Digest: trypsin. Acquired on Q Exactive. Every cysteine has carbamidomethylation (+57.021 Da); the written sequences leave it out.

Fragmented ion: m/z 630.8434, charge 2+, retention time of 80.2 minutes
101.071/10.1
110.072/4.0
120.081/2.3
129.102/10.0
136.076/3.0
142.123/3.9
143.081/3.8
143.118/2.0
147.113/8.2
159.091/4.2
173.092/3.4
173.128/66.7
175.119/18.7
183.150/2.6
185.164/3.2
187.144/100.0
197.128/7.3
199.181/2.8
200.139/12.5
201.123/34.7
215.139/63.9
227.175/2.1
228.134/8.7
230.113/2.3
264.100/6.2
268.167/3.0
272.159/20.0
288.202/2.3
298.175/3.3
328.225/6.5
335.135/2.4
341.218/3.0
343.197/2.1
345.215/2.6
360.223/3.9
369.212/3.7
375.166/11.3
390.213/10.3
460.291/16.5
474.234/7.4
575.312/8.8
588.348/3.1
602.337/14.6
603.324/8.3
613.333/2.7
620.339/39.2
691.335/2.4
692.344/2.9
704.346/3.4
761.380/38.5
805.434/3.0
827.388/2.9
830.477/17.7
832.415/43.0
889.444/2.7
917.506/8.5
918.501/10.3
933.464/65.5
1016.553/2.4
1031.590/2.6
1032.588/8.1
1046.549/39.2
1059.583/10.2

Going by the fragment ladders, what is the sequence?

With m/z 630.8434 and charge 2+, the precursor has a neutral mass of 1259.672 Da.

y series, C-terminal residue first, counted from water plus a proton (19.018):
y1 175.119: +156.101 = R
y2 288.202: +113.083 = L/I
y4 460.291: +172.089 = perhaps A + T (order unknown)
y5 575.312: +115.021 = D
y6 704.346: +129.034 = E
y7 761.380: +57.034 = G
y8 832.415: +71.035 = A
y9 933.464: +101.049 = T
y10 1046.549: +113.085 = L/I
Subtract the last y ion from the whole peptide (MH+): 214.13 = perhaps L/I + T (order unknown)

b-ion series, N-terminus onward, starting at 1.007 (a proton):
b2 215.139: +214.132 = perhaps L/I + T (order unknown)
b3 328.225: +113.086 = L/I

So far the sequence reads [214.132]LTAGED[172.089]LR, with masses in place of the unread parts. L stands for leucine or isoleucine, which have the same mass.

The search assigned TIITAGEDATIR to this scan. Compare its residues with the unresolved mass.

214.132: TI, 214.132 by calculation
172.089: AT, 172.085 by calculation
Calculated mass 1259.672 Da; observed 1259.672 Da.

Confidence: almost certain, 99%
Annotation:
internal TA 173.092
y1 175.119
a2 187.144
b2-H2O 197.128
internal II-CO 199.181
b2 215.139
internal II 227.175
internal TAG 230.113
y2 288.202
b3 328.225
internal ITAG 343.197
y4 460.291
y5 575.312
y6 704.346
y7 761.380
y8 832.415
y9 933.464
y10 1046.549